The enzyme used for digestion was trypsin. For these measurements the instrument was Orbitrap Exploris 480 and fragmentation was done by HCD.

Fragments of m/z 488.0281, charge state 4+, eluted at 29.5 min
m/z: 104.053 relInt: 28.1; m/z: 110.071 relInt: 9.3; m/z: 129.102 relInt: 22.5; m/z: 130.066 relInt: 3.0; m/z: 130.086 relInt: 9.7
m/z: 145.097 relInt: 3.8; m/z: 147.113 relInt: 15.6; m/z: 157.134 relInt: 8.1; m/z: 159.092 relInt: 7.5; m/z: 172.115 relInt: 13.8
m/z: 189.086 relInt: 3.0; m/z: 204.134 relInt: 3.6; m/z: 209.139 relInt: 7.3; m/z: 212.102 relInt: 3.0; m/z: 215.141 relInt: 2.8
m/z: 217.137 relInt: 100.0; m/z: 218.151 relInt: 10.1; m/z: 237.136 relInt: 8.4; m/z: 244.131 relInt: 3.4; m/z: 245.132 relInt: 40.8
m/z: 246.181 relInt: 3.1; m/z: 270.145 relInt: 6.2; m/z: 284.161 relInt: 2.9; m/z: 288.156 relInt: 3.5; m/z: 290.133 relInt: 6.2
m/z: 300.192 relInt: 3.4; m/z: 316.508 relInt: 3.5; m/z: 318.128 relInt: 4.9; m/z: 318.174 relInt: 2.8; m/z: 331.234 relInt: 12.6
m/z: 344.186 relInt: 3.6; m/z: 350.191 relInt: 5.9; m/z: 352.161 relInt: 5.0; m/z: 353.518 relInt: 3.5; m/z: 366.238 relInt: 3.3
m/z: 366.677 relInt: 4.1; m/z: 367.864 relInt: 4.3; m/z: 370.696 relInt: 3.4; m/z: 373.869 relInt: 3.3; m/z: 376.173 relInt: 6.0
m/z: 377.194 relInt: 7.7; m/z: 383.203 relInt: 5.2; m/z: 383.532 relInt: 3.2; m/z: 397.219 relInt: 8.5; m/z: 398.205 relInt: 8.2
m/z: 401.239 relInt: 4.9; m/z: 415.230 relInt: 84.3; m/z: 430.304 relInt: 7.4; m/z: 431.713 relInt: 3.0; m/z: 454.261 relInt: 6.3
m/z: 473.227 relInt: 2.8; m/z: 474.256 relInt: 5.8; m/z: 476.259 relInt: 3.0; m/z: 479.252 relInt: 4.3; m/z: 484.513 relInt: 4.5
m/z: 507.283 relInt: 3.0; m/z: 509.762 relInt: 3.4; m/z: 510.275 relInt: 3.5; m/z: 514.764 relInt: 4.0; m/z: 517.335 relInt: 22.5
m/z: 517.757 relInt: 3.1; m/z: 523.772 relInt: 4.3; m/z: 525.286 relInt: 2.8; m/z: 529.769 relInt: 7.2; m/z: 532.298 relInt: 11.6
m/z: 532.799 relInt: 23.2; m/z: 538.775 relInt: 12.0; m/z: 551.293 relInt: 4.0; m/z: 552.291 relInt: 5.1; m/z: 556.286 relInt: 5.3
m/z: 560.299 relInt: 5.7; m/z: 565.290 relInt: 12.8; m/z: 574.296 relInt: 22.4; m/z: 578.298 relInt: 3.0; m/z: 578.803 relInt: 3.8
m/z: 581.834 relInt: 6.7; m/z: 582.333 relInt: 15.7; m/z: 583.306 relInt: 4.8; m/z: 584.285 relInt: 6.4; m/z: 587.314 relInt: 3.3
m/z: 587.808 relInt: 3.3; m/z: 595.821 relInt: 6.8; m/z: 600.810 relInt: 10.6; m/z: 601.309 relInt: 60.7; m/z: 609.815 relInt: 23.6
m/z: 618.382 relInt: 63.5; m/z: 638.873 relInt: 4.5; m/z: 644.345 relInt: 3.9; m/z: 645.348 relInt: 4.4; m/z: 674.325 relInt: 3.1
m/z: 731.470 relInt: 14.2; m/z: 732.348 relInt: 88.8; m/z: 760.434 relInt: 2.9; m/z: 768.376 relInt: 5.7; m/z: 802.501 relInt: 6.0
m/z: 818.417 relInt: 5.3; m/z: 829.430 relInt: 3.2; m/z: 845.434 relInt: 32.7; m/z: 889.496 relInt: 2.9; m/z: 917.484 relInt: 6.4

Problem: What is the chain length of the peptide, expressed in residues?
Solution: Its length is 19 residues.

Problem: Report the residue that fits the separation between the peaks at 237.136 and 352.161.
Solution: Gap: 115.025 | Match: aspartate (D) | Residue mass: 115.027

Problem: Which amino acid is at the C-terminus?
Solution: Lysine, i.e. K.

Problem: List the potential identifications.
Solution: HVDHGKTSLTAAITSVLAK (99%)

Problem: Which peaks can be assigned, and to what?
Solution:
y(1) 147.113
y(2) 218.151
y(3) 331.234
y(4) 430.304
y(5) 517.335
y(6) 618.382
y(7) 731.470
y(7)^2 366.238
y(8) 802.501
b(2) 237.136
b(3) 352.161
b(6) 674.325
b(8)^2 431.713
b(10)^2 538.775
b(11)^2 574.296
b(11)^3 383.203
b(12)^2 609.815
y(1)-H2O 129.102
y(1)-NH3 130.086
b(9)-H2O^2 479.252
b(10)-H2O^2 529.769
b(11)-H2O^2 565.290
b(12)-H2O^2 600.810
b(12)-NH3^2 601.309
a(2) 209.139
int(TAA) 244.131
int(TSV-H2O) 270.145
int(TSV) 288.156
int(SVL) 300.192
int(ITSV) 401.239
immonium H 110.071

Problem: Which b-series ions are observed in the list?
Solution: b2, b3, b6, b8, b10, b11 and b12.

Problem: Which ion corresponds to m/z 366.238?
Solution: Assignment for m/z 366.238: y(7)^2, i.e. the last 7 residues (ITSVLAK), charge 2+.